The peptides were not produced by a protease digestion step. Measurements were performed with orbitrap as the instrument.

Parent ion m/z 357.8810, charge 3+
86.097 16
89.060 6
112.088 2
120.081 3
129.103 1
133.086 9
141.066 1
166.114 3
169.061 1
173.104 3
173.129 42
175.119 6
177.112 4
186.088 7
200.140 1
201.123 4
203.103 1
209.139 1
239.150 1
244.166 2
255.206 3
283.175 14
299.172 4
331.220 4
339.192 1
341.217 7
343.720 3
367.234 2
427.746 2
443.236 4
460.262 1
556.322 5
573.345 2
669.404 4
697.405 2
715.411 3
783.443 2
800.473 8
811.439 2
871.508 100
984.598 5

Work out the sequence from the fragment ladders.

The neutral mass is 1070.621 Da for the 3+ precursor at m/z 357.8810.

We read the y series from the C-terminus, starting from water plus a proton (19.018):
y1 175.119: +156.101 = R
y2 331.220: +156.101 = R
y3 460.262: +129.042 = E
y4 573.345: +113.083 = L/I
y6 800.473: +227.128 = a gap that may be A + R, or L/I + N, or Q + V (this step gives no order)
y7 871.508: +71.035 = A
y8 984.598: +113.090 = L/I
Spacing between the final y ion and MH+: 87.03 = S

What the steps support is SLA[227.128 Da]LERR; they leave the rest open. Each L may be isoleucine.

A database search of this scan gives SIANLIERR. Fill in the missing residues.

227.128 = NL (calculated 227.127)
Calculated mass 1070.620 Da; observed 1070.621 Da.

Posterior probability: 0.99
Peak annotations: 86.097 = imm(L/I), 112.088 = imm(R-NH3), 166.114 = y2²⁺, 173.129 = a2, 175.119 = y1, 186.088 = int. AN, 201.123 = b2, 244.166 = a3, 299.172 = int. IAN, 331.220 = y2, 341.217 = int. NLI, 343.720 = y5²⁺, 427.746 = y7-NH3²⁺, 443.236 = y3-NH3, 460.262 = y3, 556.322 = y4-NH3, 573.345 = y4, 669.404 = y5-NH3, 783.443 = y6-NH3, 800.473 = y6, 871.508 = y7, 984.598 = y8